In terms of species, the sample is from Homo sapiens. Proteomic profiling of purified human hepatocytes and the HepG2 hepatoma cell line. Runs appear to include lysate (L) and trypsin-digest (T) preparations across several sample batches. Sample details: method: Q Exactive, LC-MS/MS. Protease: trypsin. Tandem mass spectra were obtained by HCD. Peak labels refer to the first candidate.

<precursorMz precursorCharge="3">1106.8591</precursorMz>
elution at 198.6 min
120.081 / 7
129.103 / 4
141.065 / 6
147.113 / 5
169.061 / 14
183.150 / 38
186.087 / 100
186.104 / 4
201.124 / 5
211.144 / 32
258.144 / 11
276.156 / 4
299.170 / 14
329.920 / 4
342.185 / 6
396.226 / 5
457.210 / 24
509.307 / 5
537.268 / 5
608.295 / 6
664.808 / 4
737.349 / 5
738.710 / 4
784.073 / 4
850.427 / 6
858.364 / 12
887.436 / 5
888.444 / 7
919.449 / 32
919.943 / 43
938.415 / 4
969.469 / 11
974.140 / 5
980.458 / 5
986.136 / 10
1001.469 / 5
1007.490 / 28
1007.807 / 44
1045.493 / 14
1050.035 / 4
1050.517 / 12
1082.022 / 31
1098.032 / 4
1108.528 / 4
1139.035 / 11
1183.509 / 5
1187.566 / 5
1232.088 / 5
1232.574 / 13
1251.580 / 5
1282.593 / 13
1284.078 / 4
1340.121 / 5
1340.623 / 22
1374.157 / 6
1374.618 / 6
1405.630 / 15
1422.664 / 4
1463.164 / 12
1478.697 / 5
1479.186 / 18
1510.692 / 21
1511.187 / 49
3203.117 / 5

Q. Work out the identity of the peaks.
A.
- 120.081: F immonium
- 129.103: y1-18
- 147.113: y1
- 169.061: b2-17
- 183.150: internal-IP-28
- 186.087: b2
- 211.144: internal-IP
- 258.144: y2-18
- 276.156: y2
- 299.170: b3
- 342.185: internal-PIM
- 396.226: b4
- 457.210: internal-PIMD
- 509.307: b5
- 537.268: y4
- 608.295: y5
- 737.349: y6
- 850.427: y7
- 919.449: y15^2
- 919.943: y15^2 13C
- 1082.022: y18^2
- 1139.035: y19^2
- 1232.088: y21^2
- 1282.593: y22^2
- 1340.121: y23^2
- 1340.623: y11
- 1405.630: y24^2
- 1478.697: y12-18
- 1510.692: y26^2
- 1511.187: y26^2 13C

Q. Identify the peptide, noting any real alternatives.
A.
  ANIPIMDTGENPEVPFPRDM(+15.99)IDLEANFEK, probability 0.99

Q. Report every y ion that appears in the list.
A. y1, y2, y4, y5, y6, y7, y11, y15, y18, y19, y21, y22, y23, y24 and y26.